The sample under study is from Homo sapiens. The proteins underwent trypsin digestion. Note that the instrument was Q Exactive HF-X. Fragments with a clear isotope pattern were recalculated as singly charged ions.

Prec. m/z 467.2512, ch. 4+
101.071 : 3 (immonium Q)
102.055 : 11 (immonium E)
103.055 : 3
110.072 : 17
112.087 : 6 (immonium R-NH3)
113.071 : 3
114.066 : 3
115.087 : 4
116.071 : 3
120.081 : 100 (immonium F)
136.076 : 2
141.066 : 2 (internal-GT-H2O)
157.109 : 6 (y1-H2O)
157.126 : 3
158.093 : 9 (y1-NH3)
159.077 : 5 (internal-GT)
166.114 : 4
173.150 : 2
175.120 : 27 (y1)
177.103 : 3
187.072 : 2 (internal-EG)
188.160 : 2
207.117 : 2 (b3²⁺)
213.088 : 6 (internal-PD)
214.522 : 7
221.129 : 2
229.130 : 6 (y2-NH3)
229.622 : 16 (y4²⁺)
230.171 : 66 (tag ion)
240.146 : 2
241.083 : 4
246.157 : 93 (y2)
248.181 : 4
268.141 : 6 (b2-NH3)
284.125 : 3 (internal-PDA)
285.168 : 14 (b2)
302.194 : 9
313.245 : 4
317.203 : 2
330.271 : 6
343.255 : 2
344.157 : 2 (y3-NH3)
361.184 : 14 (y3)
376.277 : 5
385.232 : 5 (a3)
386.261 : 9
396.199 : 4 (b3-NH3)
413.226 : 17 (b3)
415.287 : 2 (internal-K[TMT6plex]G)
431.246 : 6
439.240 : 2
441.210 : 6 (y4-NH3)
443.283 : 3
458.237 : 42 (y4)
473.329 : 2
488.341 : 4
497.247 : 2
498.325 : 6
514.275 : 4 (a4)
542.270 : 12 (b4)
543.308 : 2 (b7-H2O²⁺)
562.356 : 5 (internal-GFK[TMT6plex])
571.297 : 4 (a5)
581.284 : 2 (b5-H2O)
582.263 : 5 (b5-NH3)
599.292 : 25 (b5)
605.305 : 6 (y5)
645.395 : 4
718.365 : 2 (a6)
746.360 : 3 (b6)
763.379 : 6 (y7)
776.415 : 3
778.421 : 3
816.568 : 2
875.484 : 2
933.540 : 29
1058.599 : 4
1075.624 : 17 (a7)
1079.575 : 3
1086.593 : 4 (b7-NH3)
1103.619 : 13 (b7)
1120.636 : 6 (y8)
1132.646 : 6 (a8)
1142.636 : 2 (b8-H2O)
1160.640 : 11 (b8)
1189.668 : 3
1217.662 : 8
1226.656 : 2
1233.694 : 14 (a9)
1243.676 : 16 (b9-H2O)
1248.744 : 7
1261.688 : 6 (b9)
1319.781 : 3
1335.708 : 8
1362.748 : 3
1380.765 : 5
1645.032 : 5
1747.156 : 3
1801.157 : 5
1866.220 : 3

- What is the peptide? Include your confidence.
  RQQEGFK[TMT6plex]GTFPDAR
ID confidence: secure